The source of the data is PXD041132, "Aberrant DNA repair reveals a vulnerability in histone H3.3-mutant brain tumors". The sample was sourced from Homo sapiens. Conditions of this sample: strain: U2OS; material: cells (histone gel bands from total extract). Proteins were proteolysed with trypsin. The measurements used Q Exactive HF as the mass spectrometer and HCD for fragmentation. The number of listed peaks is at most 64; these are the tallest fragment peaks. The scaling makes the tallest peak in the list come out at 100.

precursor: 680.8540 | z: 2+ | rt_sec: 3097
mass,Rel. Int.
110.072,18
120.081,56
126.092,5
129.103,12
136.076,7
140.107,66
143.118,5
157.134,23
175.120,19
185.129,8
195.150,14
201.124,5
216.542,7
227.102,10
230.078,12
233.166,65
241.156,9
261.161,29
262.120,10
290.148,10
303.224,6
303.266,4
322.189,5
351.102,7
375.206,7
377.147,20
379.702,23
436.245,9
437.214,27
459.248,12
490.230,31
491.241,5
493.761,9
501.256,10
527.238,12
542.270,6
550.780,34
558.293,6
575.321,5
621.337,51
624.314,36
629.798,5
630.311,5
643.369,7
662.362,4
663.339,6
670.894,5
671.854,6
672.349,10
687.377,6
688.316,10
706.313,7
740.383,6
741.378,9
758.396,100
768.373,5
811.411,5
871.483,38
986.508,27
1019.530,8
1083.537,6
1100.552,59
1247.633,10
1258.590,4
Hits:
* LFNDIHK(prop)FRD 90%
Formula: C63H93N17O17
Calculated mass: 1359.6935 Da
Precursor error: -0.1 ppm
Cleavages seen: 8 of 9
Protein: CCN family member 1 (CCN1, O00622)
Precursor neutral mass: 1359.693 Da
Stretches of unproven order: R9-D10
Fragment matches:
ion	m/z
y2	290.148
y3	437.214
y4	621.337
y5	758.396
y5++	379.702
y6	871.483
y6++	436.245
y7	986.508
y7++	493.761
y8	1100.552
y8++	550.780
y9	1247.633
y9++	624.314
b2	261.161
b3	375.206
b4	490.230
b6	740.383
y5-NH3	741.378
y8-NH3	1083.537
y8-NH3++	542.270
a2	233.166
p-H2O++	671.854
p-NH3++	672.349
int. ND	230.078
int. FN	262.120
int. HK(prop)	322.189
int. FND	377.147
imm. H	110.072
imm. F	120.081